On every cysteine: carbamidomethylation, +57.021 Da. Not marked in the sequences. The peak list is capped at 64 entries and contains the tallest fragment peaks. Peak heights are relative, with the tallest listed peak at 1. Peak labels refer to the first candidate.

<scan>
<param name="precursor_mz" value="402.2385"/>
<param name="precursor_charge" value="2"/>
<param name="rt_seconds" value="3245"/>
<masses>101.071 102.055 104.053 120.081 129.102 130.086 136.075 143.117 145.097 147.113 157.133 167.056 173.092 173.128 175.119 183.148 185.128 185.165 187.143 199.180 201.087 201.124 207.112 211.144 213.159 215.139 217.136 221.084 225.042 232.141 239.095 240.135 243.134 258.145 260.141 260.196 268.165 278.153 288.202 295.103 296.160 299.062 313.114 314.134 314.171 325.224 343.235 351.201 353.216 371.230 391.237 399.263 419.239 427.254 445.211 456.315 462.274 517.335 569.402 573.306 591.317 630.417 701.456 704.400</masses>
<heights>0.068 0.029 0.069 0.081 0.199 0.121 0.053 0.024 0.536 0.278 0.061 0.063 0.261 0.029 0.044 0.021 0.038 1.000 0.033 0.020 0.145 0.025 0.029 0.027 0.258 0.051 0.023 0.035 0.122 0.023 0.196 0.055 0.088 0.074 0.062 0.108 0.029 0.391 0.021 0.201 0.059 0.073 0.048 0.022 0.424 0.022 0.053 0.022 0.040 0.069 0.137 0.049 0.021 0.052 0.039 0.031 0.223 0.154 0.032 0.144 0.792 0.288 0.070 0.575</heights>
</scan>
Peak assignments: 147.113 is y1, 278.153 is y2, 391.237 is y3, 462.274 is y4, 591.317 is y5, 296.160 is y5^2, 704.400 is y6, 213.159 is b2, 129.102 is y1-H2O, 130.086 is y1-NH3, 260.141 is y2-H2O, 573.306 is y5-H2O, 185.165 is a2, 157.133 is int(AL-CO), 173.092 is int(EA-CO), 185.128 is int(AL), 201.087 is int(EA), 215.139 is int(LE-CO), 243.134 is int(LE), 314.171 is int(LEA), 427.254 is int(LEAL), 445.211 is int(EALM), 102.055 is imm(E), 104.053 is imm(M)
Sequence: VLEALMK (confidence 0.99)
PTMs: none; Precursor error: +0.2 ppm; Cleavages seen: 6 of 6; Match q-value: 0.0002; Order not fixed by the main ion series: none

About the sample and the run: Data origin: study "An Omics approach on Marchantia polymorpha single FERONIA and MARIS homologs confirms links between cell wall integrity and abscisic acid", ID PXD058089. The sample under study is from Marchantia polymorpha. Experimental condition: run type: fraction series; material: thallus with rhizoids; pooled conditions: Tak-1, Tak-2, Mpfer-1, Mpmri-1; extract: strong cation exchange fractionation; fraction: SCX fraction 7. Peptides were generated by digestion with trypsin. Mass spectrometer: Q Exactive Plus. Fragmentation method: HCD.